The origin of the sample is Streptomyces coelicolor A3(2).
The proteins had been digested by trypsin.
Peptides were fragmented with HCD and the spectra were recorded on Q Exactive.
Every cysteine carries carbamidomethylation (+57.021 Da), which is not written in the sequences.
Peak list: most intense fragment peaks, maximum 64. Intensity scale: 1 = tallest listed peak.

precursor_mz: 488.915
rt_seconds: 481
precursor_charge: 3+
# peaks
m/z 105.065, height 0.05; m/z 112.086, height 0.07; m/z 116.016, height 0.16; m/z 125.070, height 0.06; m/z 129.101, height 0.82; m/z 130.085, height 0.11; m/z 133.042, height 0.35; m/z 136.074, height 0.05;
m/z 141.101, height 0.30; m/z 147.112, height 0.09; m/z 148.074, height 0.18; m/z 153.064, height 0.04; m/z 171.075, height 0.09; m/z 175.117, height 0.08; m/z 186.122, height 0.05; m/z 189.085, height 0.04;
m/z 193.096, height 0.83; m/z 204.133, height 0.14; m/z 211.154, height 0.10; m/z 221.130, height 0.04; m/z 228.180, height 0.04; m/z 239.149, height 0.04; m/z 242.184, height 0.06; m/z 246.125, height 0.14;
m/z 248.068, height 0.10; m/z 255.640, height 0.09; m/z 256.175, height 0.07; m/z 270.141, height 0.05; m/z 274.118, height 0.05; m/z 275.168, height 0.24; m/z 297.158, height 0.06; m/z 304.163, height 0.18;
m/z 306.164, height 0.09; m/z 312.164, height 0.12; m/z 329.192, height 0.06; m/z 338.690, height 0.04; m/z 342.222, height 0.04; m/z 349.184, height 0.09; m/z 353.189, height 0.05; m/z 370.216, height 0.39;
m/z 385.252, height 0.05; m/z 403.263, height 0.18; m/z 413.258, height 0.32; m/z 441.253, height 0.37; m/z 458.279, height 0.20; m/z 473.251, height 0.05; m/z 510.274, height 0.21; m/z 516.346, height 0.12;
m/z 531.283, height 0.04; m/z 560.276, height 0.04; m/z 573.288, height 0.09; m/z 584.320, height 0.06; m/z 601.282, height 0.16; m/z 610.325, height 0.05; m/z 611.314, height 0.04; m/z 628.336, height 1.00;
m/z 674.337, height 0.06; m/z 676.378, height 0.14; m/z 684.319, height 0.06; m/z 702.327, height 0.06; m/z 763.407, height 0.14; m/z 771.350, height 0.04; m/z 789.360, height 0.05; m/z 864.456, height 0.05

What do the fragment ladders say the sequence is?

Precursor neutral mass is 1463.723 Da (m/z 488.915, charge state 3+).

Reading from the C-terminal end, the y series starts at water plus a proton (19.018):
y1 147.112: +128.094 = K
y2 204.133: +57.021 = G
y3 275.168: +71.035 = A
y4 403.263: +128.095 = K
y5 516.346: +113.083 = L/I
y6 676.378: +160.032 = C(+57.02)
y7 763.407: +87.029 = S
y8 864.456: +101.049 = T
From the end of the y ladder to the whole peptide (MH+): 600.27 = residues not identified by this step

b series read N-terminus first; origin at a proton (1.007):
b2 256.175: +255.168 = perhaps R + V (order unknown)
b3 370.216: +114.041 = N
b4 441.253: +71.037 = A
b5 601.282: +160.029 = C(+57.02)
b6 702.327: +101.045 = T
b7 789.360: +87.033 = S

Combined: [255.168 Da]NACTSCLKAGK. These steps give only the mass of each gap. L is written for L/I.

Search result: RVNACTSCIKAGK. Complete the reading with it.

255.168 = RV (calculated 255.170)
The peptide's calculated mass is 1463.734 Da.

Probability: 99%
Labelled peaks: immonium R-NH3 (112.086), y1-H2O (129.101), y1-NH3 (130.085), immonium C(cam) (133.042), y1 (147.112), y2-H2O (186.122), y2 (204.133), b4^2 (221.130), a2 (228.180), b2-NH3 (239.149), b2 (256.175), y3 (275.168), y6^2 (338.690), a3 (342.222), b3-NH3 (353.189), b3 (370.216), y4-H2O (385.252), y4 (403.263), a4 (413.258), b4 (441.253), internal-CIKA (473.251), y5 (516.346), a5 (573.288), b5 (601.282), a6 (674.337), y6 (676.378), b6-H2O (684.319), b6 (702.327), y7 (763.407), b7-H2O (771.350), b7 (789.360), y8 (864.456)